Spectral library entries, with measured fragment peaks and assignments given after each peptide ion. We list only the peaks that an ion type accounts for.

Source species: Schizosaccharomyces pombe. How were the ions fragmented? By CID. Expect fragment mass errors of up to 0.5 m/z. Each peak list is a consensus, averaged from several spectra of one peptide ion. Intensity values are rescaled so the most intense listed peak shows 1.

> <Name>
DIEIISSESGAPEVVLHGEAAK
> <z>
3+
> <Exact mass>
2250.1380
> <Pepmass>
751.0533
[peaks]
229.10;0.027 "b2"
358.20;0.088 "b3"
453.30;0.018 "b4-H2O"
471.30;0.173 "b4"
472.30;0.025 "b4 isotope"
575.50;0.072 "y11++"
584.30;0.161 "b5"
585.30;0.028 "b5 isotope"
610.90;0.075 "y12++"
639.60;0.337 "y13++"
671.40;0.093 "b6"
672.40;0.021 "b6 isotope"
683.10;0.295 "y14++"
725.50;0.020 "y7"
738.50;0.151 "y15-H2O++"
739.20;0.109 "y15-NH3++"
791.10;0.377 "y16++"
824.50;0.022 "y8"
834.60;1.000 "y17++"
887.40;0.044 "b8"
891.20;0.961 "y18++"
947.70;0.315 "y19++"
974.40;0.096 "b9"
975.40;0.029 "b9 isotope"
1012.20;0.436 "y20++"
1149.60;0.028 "y11"
Probability: 0.99